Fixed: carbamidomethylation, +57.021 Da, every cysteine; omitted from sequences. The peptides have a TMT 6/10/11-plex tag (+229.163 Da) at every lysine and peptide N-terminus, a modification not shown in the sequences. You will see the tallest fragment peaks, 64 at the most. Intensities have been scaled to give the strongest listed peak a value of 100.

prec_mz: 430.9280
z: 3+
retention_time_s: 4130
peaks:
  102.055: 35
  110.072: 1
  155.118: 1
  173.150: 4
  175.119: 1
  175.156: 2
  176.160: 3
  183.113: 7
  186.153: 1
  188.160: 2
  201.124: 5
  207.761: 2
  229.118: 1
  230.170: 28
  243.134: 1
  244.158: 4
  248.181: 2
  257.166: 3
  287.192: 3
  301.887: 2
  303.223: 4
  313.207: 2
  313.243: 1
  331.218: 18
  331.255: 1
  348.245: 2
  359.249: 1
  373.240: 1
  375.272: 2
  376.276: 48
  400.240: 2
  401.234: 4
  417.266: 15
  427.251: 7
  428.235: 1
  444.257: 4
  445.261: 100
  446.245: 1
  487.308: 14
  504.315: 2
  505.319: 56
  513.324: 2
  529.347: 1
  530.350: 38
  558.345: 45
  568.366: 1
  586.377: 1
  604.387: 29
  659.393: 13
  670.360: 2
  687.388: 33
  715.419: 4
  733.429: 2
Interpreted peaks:
376.276 y1+
505.319 y2+
604.387 y3+
733.429 y4+
331.218 b1+
445.261 b2+
558.345 b3+
687.388 b4+
359.249 y1-NH3+
487.308 y2-H2O+
244.158 y2-H2O++
586.377 y3-H2O+
715.419 y4-H2O+
427.251 b2-H2O+
428.235 b2-NH3+
670.360 b4-NH3+
303.223 a1+
417.266 a2+
530.350 a3+
659.393 a4+
201.124 internal EV-CO
229.118 internal EV
243.134 internal LE
102.055 imm E
230.170 cleaved tag
Shortlist:
* TNLEVEK: near certain, 99%
Modifications: only the fixed ones; Formula: C51[13C]8H101N11[15N]2O18; Precursor error: +1.9 ppm; Bonds covered: 6 of 6; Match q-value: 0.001; Neutral mass: 1289.762 Da; Order taken from the database: none

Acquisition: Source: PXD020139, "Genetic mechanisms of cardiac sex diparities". The origin of the sample is Mus musculus. The study examines sex differences in mouse heart proteomes across the genetically diverse Collaborative Cross founder strains, in four core genotypes mice separating hormonal from chromosomal effects, and in embryonic day 9.5 hearts. Adult hearts were quantified with TMT 10-plex sets mixing sexes and strains or genotypes; embryonic hearts were analysed label-free. Sample details: material: heart; mixed conditions: sexes and strains or genotypes in one TMT set; fraction: 3. The protease here was trypsin. The instrument was Q Exactive HF, and the fragmentation method was HCD.